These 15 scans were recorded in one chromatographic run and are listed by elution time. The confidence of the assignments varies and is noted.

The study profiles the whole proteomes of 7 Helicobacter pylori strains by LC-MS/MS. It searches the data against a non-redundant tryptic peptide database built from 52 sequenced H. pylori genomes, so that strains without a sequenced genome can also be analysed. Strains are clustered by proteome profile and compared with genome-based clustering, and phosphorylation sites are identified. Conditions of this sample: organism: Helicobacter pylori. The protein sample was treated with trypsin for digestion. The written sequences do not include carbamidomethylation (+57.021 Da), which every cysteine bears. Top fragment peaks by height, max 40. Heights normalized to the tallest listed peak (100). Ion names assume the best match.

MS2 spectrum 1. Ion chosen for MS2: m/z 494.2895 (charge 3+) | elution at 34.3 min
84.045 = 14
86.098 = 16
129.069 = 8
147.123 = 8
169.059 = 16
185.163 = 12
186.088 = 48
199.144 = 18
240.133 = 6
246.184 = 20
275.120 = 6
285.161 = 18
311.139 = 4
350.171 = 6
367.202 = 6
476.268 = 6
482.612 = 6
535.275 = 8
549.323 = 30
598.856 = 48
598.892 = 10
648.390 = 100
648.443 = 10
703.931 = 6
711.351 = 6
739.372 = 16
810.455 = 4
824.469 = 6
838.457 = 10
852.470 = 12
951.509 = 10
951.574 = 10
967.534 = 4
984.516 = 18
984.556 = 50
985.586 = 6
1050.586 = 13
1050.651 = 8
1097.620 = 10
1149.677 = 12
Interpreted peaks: 84.045 = imm E-H2O, 86.098 = imm L/I, 169.059 = b2-NH3, 186.088 = b2, 199.144 = int(VV), 246.184 = y2, 285.161 = b3, 367.202 = b4-NH3, 549.323 = y9++, 598.856 = y10++, 648.390 = y11++, 739.372 = int(PVRQEE), 967.534 = y8-NH3, 984.556 = y8, 1097.620 = y9
Peptide call: GQVVIPVRQEEVK
P(correct): 90%
Measured neutral mass: 1479.847 Da; Residues the ladder does not order: G1-Q2, P6-E11, V12-K13

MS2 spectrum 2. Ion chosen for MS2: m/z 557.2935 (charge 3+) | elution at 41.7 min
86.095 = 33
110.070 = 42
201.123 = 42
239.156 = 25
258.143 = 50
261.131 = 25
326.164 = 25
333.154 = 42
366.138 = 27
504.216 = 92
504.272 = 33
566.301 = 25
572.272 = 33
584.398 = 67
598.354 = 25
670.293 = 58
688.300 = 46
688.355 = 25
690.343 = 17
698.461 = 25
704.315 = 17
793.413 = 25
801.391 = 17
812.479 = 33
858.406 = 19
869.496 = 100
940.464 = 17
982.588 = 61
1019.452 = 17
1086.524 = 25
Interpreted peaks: 86.095 = imm L/I, 201.123 = int(SL), 258.143 = y2-NH3, 261.131 = b2, 504.216 = b4, 670.293 = b6-H2O, 688.300 = b6, 801.391 = b7, 812.479 = y7, 858.406 = b8, 869.496 = y8, 982.588 = y9
Peptide call: LM[+15.9949]ENPSLGNNPLVQK
P(correct): 90%
Measured neutral mass: 1668.859 Da; Residues the ladder does not order: L1-M2, E3-N4, P5-S6, N9-K15

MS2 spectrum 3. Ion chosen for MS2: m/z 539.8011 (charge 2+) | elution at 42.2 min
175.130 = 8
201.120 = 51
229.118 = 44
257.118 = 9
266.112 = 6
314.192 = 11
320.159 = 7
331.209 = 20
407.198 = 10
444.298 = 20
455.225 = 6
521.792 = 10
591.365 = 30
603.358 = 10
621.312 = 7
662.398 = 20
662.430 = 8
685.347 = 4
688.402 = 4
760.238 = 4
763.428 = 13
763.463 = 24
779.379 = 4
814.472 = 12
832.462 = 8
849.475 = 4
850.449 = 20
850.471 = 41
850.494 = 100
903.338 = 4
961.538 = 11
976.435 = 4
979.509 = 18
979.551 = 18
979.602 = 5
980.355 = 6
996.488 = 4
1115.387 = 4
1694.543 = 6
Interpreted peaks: 201.120 = a2, 229.118 = b2, 320.159 = int(TAF), 331.209 = y3, 444.298 = y4, 591.365 = y5, 662.398 = y6, 832.462 = y8-H2O, 850.471 = y8, 979.509 = y9
Peptide call: VESTAFLGVR
P(correct): 99%
Measured neutral mass: 1077.588 Da; Residues the ladder does not order: S3-T4, G8-R10

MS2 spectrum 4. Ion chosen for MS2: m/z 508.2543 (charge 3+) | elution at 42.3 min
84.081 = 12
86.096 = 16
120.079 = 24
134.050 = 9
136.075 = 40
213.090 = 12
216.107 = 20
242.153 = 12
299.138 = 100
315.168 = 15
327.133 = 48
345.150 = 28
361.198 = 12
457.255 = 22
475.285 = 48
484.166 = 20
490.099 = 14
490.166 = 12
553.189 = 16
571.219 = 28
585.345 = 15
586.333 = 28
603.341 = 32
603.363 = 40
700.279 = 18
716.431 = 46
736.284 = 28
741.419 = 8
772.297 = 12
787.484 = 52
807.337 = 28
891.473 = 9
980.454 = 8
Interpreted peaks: 84.081 = imm K-NH3, 86.096 = imm L/I, 120.079 = imm F, 475.285 = y4, 484.166 = b4-H2O, 585.345 = y5-H2O, 603.341 = y5, 716.431 = y6, 736.284 = b6
Peptide call: EEQDSFALQSQLK
P(correct): 90%
Measured neutral mass: 1521.741 Da; Residues the ladder does not order: E1-F6, S10-K13

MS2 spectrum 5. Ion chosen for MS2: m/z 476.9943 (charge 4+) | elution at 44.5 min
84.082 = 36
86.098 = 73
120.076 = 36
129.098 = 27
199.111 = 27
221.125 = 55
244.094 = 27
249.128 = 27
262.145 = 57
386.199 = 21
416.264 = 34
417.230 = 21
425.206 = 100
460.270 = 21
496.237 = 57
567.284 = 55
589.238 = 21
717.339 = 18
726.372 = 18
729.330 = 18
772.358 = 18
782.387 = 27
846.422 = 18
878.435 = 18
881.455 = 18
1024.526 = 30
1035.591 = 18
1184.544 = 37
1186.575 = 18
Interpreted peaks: 84.082 = imm K-NH3, 86.098 = imm L/I, 262.145 = y2, 425.206 = y3, 496.237 = y4, 567.284 = y5, 782.387 = y7, 881.455 = y8, 1024.526 = b9
Peptide call: AKYDANITFVSQAAYDK
P(correct): 90%
Measured neutral mass: 1903.948 Da; Residues the ladder does not order: A1-F9, S11-Q12, D16-K17

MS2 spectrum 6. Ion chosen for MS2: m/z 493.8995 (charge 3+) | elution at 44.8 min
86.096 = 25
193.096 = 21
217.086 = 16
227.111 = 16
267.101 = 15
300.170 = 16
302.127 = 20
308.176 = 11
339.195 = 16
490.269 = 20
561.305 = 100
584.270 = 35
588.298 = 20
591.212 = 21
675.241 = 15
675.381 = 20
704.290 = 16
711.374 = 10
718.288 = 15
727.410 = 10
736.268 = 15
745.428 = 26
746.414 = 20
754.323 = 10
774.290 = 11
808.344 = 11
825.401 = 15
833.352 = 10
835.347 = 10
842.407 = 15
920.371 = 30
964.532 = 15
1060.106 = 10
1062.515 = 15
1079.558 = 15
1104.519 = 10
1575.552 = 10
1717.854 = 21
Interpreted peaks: 86.096 = imm L/I, 490.269 = y4, 561.305 = y5, 727.410 = y7-H2O, 745.428 = y7
Peptide call: AADDSSGMAIADSLR
P(correct): 60%
Measured neutral mass: 1478.677 Da

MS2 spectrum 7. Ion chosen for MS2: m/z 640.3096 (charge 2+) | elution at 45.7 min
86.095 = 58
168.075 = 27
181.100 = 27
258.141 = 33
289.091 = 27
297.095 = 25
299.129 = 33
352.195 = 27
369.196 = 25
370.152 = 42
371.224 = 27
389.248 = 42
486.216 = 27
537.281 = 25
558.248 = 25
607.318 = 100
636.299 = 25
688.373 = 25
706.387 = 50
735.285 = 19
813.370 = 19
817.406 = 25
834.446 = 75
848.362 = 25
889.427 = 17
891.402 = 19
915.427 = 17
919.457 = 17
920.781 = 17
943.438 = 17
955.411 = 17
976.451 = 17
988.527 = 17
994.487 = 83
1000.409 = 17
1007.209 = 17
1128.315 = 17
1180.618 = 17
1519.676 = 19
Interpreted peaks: 86.095 = imm L/I, 258.141 = a3, 371.224 = y3-H2O, 607.318 = y5, 688.373 = y6-H2O, 706.387 = y6, 817.406 = y7-NH3, 834.446 = y7, 976.451 = y8-H2O, 994.487 = y8
Peptide call: DGLCQVSMELK
P(correct): 90%
Measured neutral mass: 1278.605 Da; Residues the ladder does not order: D1-L3, S7-K11

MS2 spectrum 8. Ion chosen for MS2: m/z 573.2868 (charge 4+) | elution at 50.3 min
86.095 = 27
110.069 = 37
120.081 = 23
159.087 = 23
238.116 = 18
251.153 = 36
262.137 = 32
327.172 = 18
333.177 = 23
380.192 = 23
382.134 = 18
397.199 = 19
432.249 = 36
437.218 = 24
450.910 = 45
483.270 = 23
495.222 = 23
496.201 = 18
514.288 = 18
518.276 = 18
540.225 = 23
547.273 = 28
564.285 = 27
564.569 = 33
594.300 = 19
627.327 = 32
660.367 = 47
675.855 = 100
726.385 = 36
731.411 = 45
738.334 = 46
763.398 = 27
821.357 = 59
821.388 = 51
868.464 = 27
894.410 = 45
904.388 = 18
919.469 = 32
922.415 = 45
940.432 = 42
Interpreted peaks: 86.095 = imm L/I, 110.069 = imm H, 251.153 = b2, 262.137 = y2, 333.177 = y3, 380.192 = b3, 432.249 = y4, 437.218 = int(HALD), 450.910 = y13+++, 495.222 = b4, 518.276 = y15+++, 547.273 = y5, 627.327 = y12++, 660.367 = y6, 675.855 = y13++, 726.385 = y14++, 731.411 = y7, 738.334 = b6, 821.357 = b7-H2O, 868.464 = y8, 922.415 = b8-H2O, 940.432 = b8
Peptide call: IHEDWGTTPSAINHALDVADK
P(correct): 99%
Measured neutral mass: 2289.118 Da; Residues the ladder does not order: I1-H2, W5-G6, S10-N13, D20-K21

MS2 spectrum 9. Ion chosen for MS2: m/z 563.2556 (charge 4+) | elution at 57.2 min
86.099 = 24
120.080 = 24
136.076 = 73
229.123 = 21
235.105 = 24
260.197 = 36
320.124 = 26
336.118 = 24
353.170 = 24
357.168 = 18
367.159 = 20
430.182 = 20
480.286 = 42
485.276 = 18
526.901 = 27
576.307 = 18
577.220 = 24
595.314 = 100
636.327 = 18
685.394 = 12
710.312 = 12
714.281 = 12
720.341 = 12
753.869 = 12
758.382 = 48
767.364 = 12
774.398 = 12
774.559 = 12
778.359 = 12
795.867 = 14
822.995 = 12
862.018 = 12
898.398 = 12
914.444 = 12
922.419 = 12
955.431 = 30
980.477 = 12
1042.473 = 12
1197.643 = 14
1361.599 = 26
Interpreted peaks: 86.099 = imm L/I, 120.080 = imm F, 136.076 = imm Y, 260.197 = y2, 320.124 = int(DFG), 480.286 = y4, 595.314 = y5, 758.382 = y6, 767.364 = b8-H2O, 922.419 = y16++, 1042.473 = b10, 1361.599 = b13
Peptide call: GSDFGALHEQFGDMYDGYIK
P(correct): 90%
Measured neutral mass: 2248.993 Da; Residues the ladder does not order: G1-F4, G5-Q10, F11-D13, G17-Y18, I19-K20

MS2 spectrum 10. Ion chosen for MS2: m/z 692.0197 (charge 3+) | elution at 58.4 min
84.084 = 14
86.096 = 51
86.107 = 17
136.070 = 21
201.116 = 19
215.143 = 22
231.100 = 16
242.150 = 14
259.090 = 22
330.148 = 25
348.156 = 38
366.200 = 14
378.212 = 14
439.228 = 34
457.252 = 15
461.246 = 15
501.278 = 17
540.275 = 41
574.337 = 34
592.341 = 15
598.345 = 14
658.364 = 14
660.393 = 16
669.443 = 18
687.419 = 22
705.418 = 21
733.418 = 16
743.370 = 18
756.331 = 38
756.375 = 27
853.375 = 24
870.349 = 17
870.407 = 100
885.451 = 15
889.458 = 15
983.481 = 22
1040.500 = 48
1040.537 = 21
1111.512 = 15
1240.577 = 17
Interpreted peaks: 86.096 = imm L/I, 242.150 = int(AGI), 348.156 = b3-H2O, 439.228 = y3, 461.246 = b4-H2O, 540.275 = y4, 574.337 = b5-H2O, 592.341 = b5, 687.419 = b6-H2O, 705.418 = b6, 756.331 = y6, 853.375 = y7-NH3, 870.407 = y7, 983.481 = y8, 1040.500 = y9, 1111.512 = y10, 1240.577 = y11
Peptide call: TTYLLLEEAGINSETYEK
P(correct): 90%
Measured neutral mass: 2073.037 Da; Residues the ladder does not order: T1-L5, S13-E14, Y16-K18

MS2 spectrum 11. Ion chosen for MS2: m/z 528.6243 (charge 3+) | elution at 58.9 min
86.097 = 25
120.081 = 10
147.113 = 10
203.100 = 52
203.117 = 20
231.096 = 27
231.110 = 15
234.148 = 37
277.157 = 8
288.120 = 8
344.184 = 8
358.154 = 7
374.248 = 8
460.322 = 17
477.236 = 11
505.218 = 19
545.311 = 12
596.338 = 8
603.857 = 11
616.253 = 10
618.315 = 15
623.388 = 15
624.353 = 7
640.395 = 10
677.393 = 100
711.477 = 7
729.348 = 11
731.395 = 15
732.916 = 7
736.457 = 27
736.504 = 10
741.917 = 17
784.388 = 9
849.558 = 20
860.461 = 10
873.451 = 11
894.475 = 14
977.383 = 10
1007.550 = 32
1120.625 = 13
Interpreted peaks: 86.097 = imm L/I, 120.081 = imm F, 147.113 = y1, 231.096 = b2, 234.148 = y2, 277.157 = int(IY), 358.154 = int(GYH), 460.322 = y4, 603.857 = y10++, 623.388 = y5, 677.393 = y11++, 732.916 = y12-H2O++, 736.457 = y6, 741.917 = y12++, 849.558 = y7
Peptide call: TEFGYHIIYLISK
P(correct): 99%
Measured neutral mass: 1582.851 Da; Residues the ladder does not order: G4-H6

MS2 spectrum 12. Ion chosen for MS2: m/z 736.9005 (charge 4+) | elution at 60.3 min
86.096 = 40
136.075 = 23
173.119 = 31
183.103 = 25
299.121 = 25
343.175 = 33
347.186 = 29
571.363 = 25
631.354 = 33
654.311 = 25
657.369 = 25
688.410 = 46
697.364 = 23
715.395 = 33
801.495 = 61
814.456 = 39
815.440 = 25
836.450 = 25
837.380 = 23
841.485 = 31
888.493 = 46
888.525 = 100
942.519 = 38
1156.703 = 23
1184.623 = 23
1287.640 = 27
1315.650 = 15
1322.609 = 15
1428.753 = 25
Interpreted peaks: 86.096 = imm L/I, 688.410 = y6, 697.364 = b7-H2O, 715.395 = b7, 801.495 = y7, 814.456 = b8, 888.525 = y8, 942.519 = b9, 1184.623 = b11, 1315.650 = b12, 1428.753 = b13
Peptide call: VRSDLGSVQNQMISTVNNISITQVNVK
P(correct): 90%
Measured neutral mass: 2943.573 Da; Residues the ladder does not order: V1-S7, N10-Q11, S14-I19, T22-K27

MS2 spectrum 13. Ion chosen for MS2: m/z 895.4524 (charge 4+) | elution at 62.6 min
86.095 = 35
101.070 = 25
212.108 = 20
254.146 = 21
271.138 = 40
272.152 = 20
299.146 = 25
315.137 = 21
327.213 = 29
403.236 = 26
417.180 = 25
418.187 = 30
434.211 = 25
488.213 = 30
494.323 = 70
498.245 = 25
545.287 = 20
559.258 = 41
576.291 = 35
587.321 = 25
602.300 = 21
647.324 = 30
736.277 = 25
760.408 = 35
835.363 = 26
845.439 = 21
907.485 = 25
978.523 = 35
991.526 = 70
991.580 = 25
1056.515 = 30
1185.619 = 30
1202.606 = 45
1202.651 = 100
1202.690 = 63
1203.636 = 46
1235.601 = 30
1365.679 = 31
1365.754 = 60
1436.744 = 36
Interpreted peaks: 86.095 = imm L/I, 271.138 = b3, 403.236 = int(AAIF), 417.180 = b4-NH3, 434.211 = b4, 488.213 = b5-NH3, 494.323 = y4, 559.258 = b6-NH3, 576.291 = b6, 647.324 = b7, 760.408 = b8, 907.485 = b9, 978.523 = b10, 991.526 = y9, 1185.619 = y11-NH3, 1202.606 = y11, 1235.601 = y24-H2O++, 1365.679 = y12, 1436.744 = y13
Peptide call: AAQYAAAIFAIGTCSSFGGVQAAYPNPSNAQPLHK
P(correct): 90%
Measured neutral mass: 3577.780 Da; Residues the ladder does not order: A1-Q3, I11-A22, P25-N26, P27-Q31, P32-K35

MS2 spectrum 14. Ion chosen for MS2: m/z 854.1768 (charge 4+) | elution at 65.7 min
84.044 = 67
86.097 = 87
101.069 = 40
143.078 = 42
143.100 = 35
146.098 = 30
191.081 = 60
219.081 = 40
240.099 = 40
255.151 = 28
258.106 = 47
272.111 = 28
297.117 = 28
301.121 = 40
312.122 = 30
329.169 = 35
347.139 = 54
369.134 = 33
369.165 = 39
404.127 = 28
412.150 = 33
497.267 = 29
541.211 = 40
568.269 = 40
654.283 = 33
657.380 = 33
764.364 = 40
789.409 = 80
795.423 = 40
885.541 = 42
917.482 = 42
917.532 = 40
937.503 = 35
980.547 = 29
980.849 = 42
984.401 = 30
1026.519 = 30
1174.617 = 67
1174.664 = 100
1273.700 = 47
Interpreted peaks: 84.044 = imm E-H2O, 86.097 = imm L/I, 219.081 = b2, 347.139 = b3, 789.409 = y7, 917.482 = y8, 1174.617 = y11, 1273.700 = y12
Peptide call: SMQQEANDIQTNTHDINSIVGSIKGDVEELK
P(correct): 60%
Measured neutral mass: 3412.678 Da

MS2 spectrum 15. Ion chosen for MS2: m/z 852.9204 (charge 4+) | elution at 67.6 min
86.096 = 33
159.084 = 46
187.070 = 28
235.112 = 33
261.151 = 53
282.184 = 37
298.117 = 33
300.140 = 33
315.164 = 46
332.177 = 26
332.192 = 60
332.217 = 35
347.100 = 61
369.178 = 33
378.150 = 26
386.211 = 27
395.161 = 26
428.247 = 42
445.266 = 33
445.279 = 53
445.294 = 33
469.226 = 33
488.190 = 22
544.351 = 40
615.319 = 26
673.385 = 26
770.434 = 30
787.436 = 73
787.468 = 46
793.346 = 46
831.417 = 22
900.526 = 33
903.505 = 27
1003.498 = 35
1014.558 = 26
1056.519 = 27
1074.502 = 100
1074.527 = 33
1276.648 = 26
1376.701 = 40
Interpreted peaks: 86.096 = imm L/I, 187.070 = b2, 261.151 = y2, 282.184 = int(PLA), 315.164 = y3-NH3, 332.192 = y3, 428.247 = y4-NH3, 445.279 = y4, 544.351 = y5, 673.385 = y6, 787.436 = y7, 900.526 = y8, 1014.558 = y9, 1074.502 = b10, 1376.701 = y12
Peptide call: GELCGEFPLAIWQTGSGTQTNM[+15.9949]NLNEVIANK
P(correct): 90%
Measured neutral mass: 3407.652 Da; Residues the ladder does not order: G1-E2, L3-A10, I11-Q19, T20-M22, N30-K31